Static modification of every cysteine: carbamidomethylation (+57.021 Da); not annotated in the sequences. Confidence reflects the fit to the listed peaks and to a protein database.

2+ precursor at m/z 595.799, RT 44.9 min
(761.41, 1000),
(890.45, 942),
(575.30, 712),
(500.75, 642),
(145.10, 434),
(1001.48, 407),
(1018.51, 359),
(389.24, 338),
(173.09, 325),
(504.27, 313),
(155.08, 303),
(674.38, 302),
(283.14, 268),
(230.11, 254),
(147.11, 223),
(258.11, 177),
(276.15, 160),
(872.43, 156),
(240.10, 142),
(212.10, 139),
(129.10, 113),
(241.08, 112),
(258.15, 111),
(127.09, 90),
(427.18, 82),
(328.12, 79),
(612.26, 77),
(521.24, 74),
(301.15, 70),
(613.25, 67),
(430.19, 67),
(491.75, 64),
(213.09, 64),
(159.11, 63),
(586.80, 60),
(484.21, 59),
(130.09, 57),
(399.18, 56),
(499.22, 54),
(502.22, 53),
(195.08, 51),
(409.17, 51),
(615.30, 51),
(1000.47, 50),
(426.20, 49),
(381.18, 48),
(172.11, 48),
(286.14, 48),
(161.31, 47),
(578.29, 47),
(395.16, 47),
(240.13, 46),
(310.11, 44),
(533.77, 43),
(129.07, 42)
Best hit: ATQESVADLEK, 0.99
Elemental formula: C49H83N13O21; Matched intensity: 83%; Backbone bonds with an ion: 9 of 10; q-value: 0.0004; Neutral mass: 1189.583 Da; Stretches of unproven order: A1-T2
Matched peaks:
- 129.10: y1-H2O
- 130.09: y1-NH3
- 145.10: a2
- 147.11: y1
- 155.08: b2-H2O
- 173.09: b2
- 212.10: internal-TQ-H2O
- 230.11: internal-TQ
- 240.10: internal-QE-H2O
- 258.11: internal-QE
- 258.15: y2-H2O
- 276.15: y2
- 283.14: b3-H2O
- 301.15: b3
- 389.24: y3
- 430.19: b4
- 499.22: b5-H2O
- 500.75: y9-H2O++
- 504.27: y4
- 575.30: y5
- 586.80: precursor-H2O++
- 674.38: y6
- 761.41: y7
- 872.43: y8-H2O
- 890.45: y8
- 1001.48: y9-NH3
- 1018.51: y9

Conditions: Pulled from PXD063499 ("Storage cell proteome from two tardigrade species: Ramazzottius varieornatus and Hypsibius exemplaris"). The study's record names Ramazzottius varieornatus and Hypsibius exemplaris. Conditions of this sample: material: storage cells; treatment: starved 48 h. Enzymatic digestion was performed using trypsin. Spectra were recorded on Orbitrap Exploris 480 using HCD fragmentation.